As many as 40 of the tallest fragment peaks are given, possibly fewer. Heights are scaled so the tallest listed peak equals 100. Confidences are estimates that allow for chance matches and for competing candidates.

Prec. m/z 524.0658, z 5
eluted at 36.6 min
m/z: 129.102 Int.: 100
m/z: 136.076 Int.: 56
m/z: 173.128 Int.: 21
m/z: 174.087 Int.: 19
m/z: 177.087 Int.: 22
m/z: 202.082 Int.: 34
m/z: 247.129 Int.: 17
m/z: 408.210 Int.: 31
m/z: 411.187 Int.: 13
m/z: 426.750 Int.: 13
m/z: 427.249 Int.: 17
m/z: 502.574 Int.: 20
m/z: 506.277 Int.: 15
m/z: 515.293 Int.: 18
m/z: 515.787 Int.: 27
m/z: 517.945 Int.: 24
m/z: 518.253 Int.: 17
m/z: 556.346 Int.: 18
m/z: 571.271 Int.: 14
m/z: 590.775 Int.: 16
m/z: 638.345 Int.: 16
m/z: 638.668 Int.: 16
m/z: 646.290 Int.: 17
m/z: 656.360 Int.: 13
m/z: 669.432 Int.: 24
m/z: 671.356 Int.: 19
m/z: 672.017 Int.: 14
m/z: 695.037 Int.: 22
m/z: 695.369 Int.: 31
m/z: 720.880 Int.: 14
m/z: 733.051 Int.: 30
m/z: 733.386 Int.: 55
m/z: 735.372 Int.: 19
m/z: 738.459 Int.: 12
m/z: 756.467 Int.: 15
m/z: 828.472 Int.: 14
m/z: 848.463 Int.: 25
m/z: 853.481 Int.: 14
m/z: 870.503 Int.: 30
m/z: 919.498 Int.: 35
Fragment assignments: 408.210 is b3+ +NRH, 571.271 is b4+ +Y, 411.187 is b6++ +YS, 518.253 is b8++ +IT, 136.076 is imm. Y
Assignment: NRHYYSITINYRKNELEQKM(ox), probability 60%

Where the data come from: Species listed for the study: Escherichia coli and Homo sapiens. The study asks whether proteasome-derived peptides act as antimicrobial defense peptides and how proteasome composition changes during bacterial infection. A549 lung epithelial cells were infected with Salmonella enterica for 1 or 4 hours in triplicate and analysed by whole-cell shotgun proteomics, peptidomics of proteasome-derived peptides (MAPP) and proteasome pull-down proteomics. The sample: strain: A549; material: cells. Proteolytic digestion was not part of the sample preparation. Acquisition details: instrument Orbitrap Exploris 480, fragmentation HCD.